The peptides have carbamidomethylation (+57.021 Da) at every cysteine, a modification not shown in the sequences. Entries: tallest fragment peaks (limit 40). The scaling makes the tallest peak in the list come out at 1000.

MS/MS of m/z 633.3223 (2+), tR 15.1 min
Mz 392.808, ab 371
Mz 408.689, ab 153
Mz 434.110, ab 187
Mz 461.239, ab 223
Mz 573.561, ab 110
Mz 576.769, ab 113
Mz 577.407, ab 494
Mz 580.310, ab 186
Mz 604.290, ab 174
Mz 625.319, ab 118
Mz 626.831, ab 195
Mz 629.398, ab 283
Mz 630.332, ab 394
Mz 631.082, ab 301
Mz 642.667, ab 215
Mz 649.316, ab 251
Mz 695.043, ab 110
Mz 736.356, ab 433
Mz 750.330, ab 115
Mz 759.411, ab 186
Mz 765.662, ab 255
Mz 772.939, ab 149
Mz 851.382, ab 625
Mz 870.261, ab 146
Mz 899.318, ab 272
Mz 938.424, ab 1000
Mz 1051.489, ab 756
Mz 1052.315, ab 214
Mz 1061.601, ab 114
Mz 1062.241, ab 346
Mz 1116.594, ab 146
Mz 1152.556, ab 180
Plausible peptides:
* LTLSDSSTSQAR (prob. 0.99)
Precursor mass error: +3.3 ppm
Bonds covered: 7 of 11
Neutral mass: 1264.630 Da
Peak annotations:
- y4, 461.24
- y11++, 576.77
- y6, 649.32
- y7, 736.36
- y8, 851.38
- y9, 938.42
- y10, 1051.49
- y11, 1152.56

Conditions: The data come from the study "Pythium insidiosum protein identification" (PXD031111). The sample comes from Pythium sp. PV So7. The sample: strain: Pi-S; material: cell-free culture filtrate; medium: Sabouraud dextrose broth; time: 7 days; treatment: 37 °C (body temperature). Proteins were proteolysed with trypsin. The peptides were measured on Bruker Daltonics micrOTOF series.